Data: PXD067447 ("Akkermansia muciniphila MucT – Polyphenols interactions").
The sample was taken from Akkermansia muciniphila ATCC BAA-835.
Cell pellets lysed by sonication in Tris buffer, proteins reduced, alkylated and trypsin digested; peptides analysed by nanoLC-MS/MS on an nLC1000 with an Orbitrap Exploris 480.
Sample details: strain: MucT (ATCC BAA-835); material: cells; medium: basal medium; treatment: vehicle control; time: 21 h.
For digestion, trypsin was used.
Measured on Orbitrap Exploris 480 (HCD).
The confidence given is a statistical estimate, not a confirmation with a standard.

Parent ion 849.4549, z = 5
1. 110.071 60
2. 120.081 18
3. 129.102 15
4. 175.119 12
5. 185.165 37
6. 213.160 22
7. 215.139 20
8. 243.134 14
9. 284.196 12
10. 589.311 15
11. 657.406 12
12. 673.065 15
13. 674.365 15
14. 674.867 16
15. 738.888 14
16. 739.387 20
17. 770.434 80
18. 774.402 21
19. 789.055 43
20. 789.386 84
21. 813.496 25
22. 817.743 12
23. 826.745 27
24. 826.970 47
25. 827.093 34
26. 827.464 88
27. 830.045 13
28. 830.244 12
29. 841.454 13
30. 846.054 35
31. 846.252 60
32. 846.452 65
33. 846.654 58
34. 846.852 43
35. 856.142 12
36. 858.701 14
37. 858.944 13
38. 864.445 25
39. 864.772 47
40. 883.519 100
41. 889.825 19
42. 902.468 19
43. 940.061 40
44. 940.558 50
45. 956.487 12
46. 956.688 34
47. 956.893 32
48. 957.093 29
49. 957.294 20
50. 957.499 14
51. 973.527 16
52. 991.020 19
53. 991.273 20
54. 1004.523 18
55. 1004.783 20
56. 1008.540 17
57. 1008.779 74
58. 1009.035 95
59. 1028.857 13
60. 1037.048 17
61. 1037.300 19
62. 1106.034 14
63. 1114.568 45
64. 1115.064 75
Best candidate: VLAMANREAQELNHTYVGTEHLLLGLIRDGDGVAGQILR (90%)
PTMs: none | Elemental formula: C184H304N56O57S | Theoretical neutral mass: 4242.2332 Da | Share of listed intensity explained: 53% | Bonds covered: 11 of 38 | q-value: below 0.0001 | Protein: ATPase AAA-2 domain protein (Amuc_0059, B2ULB6) | Residues: 87-125 | Organism: Akkermansia muciniphila | Stretches of unproven order: V1-L2, M4-A9, Q10-H14, T15-H21, G25-D31, G32-V33, A34-L38
Peak labels:
883.519	y17 2+
827.464	y16 2+ iso1
789.386	b14 2+
770.434	y15 2+
846.452	precursor-NH3 5+ iso2
110.071	Imm-H
846.252	precursor-NH3 5+ iso1
846.654	precursor-NH3 5+ iso3
940.558	y18 2+ iso1
826.970	y16 2+
864.772	b23 3+ iso1
789.055	b21 3+
940.061	y18 2+
185.165	a2
846.054	precursor-NH3 5+
826.745	b22 3+
813.496	y8
864.445	b23 3+
213.160	b2
739.387	b7-NH3
1106.034	b20-NH3 2+
657.406	y6
175.119	y1
284.196	b3
956.487	b9